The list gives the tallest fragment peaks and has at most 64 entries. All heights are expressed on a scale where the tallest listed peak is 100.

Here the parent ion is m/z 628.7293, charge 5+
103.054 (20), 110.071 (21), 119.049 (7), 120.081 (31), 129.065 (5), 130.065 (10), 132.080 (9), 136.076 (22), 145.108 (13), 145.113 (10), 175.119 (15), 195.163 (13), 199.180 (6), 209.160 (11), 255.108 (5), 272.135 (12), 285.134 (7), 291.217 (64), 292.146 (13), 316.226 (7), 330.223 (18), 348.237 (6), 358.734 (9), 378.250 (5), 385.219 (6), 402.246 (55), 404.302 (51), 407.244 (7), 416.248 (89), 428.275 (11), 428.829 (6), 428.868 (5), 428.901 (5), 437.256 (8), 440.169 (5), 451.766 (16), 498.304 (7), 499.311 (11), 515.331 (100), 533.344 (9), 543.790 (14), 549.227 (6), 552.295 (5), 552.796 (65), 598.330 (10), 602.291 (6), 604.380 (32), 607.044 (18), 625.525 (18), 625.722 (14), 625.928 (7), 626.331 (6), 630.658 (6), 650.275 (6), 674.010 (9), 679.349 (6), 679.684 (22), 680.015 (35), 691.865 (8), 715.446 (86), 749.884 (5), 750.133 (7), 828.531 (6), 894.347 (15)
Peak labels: y1 (291.22); y2 (404.30); y3 (533.34); y4 (604.38); y16³⁺ (679.35); b1²⁺ (209.16); b3²⁺ (330.22); b4²⁺ (358.73); b5²⁺ (416.25); b6²⁺ (451.77); b8²⁺ (552.80); b9²⁺ (626.33); y3-H2O (515.33); b5-H2O²⁺ (407.24); b8-H2O²⁺ (543.79); immonium H (110.07); immonium F (120.08)
ID: [iTRAQ4plex]-K[iTRAQ4plex]LEGDASDFHEQIADLQAQIAELK[iTRAQ4plex] and a potassium ion in place of a proton (+37.956 Da), position not fixed by the fragments
Reliability: tentative
Observed mass: 3138.610 Da

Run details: Species of origin: Homo sapiens. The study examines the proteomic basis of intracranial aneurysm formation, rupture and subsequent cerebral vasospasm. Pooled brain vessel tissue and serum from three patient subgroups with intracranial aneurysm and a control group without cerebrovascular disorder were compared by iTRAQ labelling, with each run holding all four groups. Cleavage enzyme: trypsin. The fragmentation method was HCD, and the measurements were made on LTQ Orbitrap.